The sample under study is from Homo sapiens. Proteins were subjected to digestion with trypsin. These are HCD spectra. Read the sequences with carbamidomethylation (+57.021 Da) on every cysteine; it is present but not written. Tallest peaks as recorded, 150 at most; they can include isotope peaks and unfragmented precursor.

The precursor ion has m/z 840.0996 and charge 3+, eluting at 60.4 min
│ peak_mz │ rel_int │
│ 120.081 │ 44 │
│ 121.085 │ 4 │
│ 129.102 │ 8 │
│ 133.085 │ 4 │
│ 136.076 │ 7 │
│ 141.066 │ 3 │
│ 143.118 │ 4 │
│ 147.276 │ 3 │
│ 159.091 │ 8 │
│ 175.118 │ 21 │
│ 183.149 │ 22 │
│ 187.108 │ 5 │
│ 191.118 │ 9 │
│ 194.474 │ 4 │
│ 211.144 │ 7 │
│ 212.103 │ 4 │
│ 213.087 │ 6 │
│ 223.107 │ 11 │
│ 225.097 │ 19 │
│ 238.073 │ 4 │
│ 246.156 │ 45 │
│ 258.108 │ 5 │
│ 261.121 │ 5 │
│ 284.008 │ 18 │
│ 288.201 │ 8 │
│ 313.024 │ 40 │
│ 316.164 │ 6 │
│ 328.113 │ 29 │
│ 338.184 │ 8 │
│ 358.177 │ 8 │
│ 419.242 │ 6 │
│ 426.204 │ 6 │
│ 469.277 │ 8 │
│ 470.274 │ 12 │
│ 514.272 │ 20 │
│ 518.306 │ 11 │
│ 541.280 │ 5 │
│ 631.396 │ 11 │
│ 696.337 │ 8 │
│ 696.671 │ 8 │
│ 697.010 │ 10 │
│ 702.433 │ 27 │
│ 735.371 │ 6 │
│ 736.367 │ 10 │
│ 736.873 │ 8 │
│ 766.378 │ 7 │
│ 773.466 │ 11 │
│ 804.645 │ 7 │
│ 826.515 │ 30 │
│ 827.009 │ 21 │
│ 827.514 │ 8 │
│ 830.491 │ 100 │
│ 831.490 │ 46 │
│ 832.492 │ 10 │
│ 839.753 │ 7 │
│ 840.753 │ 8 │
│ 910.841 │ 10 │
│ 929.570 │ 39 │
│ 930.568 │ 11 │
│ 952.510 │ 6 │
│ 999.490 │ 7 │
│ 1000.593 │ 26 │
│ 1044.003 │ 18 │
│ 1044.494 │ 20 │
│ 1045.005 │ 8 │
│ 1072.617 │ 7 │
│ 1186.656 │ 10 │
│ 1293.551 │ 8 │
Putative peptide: [Acetyl]-AFPLPMSFGQDVDAAVGAALVMLR
Posterior probability: 99%
Calculated mass: 2517.2760 Da | Bonds covered: 13 of 23 | Order not fixed by the main ion series: A1-F2, L4-V12, D13-A14
Marked peaks:
y1 +R 175.118
y2 +L 288.201
y3 +M 419.242
y4 +V 518.306
y5 +L 631.396
y6 +A 702.433
y7 +A 773.466
y8 +G 830.491
y9 +V 929.570
y10 +A 1000.593
y12 +DA 1186.656
b2 +[Acetyl]-AF 261.121
b3 +P 358.177
internal-PL-CO 183.149
internal-PL 211.144
internal-DAA 258.108
immonium F 120.081
immonium F iso1 121.085
y8 iso1 831.490
y8 iso2 832.492
y9 iso1 930.568